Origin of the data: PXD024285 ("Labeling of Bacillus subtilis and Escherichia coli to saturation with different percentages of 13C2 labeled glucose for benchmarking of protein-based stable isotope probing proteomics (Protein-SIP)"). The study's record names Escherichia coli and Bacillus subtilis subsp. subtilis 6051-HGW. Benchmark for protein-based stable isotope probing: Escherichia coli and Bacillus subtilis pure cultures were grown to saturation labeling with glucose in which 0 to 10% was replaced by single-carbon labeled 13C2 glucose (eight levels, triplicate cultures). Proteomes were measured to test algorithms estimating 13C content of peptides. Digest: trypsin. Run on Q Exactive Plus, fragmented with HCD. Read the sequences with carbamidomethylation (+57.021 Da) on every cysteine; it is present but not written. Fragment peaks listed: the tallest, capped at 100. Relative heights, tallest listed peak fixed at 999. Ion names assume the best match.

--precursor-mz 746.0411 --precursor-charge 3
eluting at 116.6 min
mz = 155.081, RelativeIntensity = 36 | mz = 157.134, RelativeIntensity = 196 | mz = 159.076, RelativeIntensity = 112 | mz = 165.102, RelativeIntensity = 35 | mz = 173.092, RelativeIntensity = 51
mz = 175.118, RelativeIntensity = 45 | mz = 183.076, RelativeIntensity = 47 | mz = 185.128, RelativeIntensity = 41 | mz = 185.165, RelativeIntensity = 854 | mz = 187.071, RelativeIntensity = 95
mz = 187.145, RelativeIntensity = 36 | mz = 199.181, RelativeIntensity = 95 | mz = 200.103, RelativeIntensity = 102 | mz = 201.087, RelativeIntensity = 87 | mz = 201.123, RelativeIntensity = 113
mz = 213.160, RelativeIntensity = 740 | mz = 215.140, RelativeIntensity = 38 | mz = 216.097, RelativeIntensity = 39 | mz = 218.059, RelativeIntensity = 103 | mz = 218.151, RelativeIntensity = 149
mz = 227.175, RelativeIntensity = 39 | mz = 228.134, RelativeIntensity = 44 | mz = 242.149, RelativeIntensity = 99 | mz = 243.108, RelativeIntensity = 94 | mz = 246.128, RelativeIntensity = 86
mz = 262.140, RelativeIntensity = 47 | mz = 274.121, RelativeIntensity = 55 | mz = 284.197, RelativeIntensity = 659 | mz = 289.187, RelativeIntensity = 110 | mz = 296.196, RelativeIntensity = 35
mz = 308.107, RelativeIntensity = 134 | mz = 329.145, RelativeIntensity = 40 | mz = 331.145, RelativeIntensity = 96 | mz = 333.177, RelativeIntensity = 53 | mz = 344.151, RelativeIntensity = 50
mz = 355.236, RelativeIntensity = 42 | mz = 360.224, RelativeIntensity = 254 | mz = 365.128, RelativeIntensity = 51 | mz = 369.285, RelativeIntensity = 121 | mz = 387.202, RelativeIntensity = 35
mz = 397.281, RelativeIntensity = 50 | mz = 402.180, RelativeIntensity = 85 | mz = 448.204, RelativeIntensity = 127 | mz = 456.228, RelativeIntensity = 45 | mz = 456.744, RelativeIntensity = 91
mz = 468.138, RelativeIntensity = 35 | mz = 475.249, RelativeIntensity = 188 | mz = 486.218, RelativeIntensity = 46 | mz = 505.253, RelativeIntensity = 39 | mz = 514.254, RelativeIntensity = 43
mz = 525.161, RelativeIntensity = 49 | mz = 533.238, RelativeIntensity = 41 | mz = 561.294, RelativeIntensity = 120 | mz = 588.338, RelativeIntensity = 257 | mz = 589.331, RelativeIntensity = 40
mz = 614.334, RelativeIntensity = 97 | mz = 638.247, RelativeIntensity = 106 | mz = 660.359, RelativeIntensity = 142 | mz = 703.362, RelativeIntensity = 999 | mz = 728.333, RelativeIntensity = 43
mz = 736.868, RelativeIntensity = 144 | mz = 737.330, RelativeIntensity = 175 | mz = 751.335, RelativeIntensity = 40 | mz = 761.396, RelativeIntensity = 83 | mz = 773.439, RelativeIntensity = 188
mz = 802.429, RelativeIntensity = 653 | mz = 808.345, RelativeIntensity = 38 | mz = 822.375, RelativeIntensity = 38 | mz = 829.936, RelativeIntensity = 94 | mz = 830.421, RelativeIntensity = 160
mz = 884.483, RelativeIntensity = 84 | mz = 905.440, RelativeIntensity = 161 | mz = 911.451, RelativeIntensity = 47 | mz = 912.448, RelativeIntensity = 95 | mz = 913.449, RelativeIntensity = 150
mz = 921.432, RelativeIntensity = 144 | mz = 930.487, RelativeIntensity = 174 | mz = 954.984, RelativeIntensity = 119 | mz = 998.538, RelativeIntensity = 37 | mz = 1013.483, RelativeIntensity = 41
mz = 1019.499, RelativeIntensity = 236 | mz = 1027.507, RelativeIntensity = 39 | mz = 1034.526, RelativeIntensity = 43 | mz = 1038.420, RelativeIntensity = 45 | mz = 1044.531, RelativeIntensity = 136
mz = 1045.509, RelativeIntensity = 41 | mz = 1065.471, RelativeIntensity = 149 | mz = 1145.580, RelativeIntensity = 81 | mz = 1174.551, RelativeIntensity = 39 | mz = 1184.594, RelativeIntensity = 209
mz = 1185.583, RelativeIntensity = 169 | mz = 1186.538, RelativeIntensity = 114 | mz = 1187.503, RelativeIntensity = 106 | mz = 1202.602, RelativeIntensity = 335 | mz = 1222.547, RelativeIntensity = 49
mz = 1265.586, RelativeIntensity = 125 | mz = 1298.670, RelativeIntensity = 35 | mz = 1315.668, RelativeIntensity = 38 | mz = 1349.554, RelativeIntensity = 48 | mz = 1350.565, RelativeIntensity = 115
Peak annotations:
- 218.15: y2
- 289.19: y3
- 360.22: y4
- 475.25: y5
- 588.34: y6
- 703.36: y7
- 802.43: y8
- 930.49: y9
- 1044.53: y10
- 1145.58: y11
- 1202.60: y12
- 213.16: b2
- 284.20: b3
- 397.28: b4
- 614.33: b6
- 761.40: b7
- 921.43: b8
- 1034.53: b9
- 201.12: y2-NH3
- 456.74: y9-H2O^2+
- 1027.51: y10-NH3
- 514.25: y10-NH3^2+
- 1184.59: y12-H2O
- 1185.58: y12-NH3
- 1298.67: y13-NH3
- 185.17: a2
- 369.29: a4
- 157.13: AI-CO internal
- 159.08: GT internal
- 185.13: AI internal
- 187.07: DA internal
- 216.10: TN internal
- 218.06: GC internal
- 228.13: QV internal
- 242.15: AIG internal
- 243.11: NQ internal
- 246.13: CI-CO internal
- 274.12: CI internal
- 308.11: CF internal
- 329.15: DAAA internal
- 331.15: IGC internal
- 365.13: GCF internal
- 402.18: AIGC internal
- 468.14: CFC internal
- 525.16: GCFC internal
Leading candidate: LVAIGCFCIGTNQVDLDAAAK (confidence 99%)
Mods: only the fixed ones
Theoretical neutral mass: 2235.1028 Da
Explained intensity: 66%
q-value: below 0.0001
From protein: D-3-phosphoglycerate dehydrogenase (serA, P0A9T2)
Location: 76-96
Species: Escherichia coli